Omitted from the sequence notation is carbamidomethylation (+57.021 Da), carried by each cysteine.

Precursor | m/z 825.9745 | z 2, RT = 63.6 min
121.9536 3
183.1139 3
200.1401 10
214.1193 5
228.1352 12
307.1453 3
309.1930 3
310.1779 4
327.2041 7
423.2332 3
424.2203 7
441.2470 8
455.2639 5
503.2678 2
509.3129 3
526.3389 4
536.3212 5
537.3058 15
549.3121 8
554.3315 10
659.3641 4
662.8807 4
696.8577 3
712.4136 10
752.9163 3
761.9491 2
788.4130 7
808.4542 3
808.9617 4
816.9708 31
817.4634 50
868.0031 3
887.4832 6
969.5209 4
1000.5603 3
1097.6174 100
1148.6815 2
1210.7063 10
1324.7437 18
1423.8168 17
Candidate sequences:
#1 QVVNLPLVERPVCK, probability 50%
#2 QVVNLPIVERPVCK, probability 50%
These differ only by I and L, which have the same mass.
Neutral mass: 1649.934 Da
Peak identities under the best match:
* 200.1401 = a2
* 214.1193 = internal VN
* 228.1352 = b2
* 307.1453 = y2
* 309.1930 = b3-H2O
* 310.1779 = b3-NH3
* 327.2041 = b3
* 423.2332 = b4-H2O
* 424.2203 = b4-NH3
* 441.2470 = b4
* 503.2678 = y4
* 526.3389 = a5
* 536.3212 = b5-H2O
* 537.3058 = b5-NH3
* 549.3121 = y9++
* 554.3315 = b5
* 659.3641 = y5
* 662.8807 = y11++
* 712.4136 = y12++
* 752.9163 = b13++
* 761.9491 = y13++
* 788.4130 = y6
* 816.9708 = precursor-H2O++
* 817.4634 = precursor-NH3++
* 887.4832 = y7
* 1000.5603 = y8
* 1097.6174 = y9
* 1148.6815 = b10
* 1210.7063 = y10
* 1324.7437 = y11
* 1423.8168 = y12

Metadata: Species sampled: Mus musculus. Sample details: strain: MIN6; material: small extracellular vesicles from beta cells; treatment: pro-inflammatory cytokines. The proteins were cleaved with trypsin. The peptide ions were fragmented by HCD; the mass spectrometer was Orbitrap Fusion Lumos.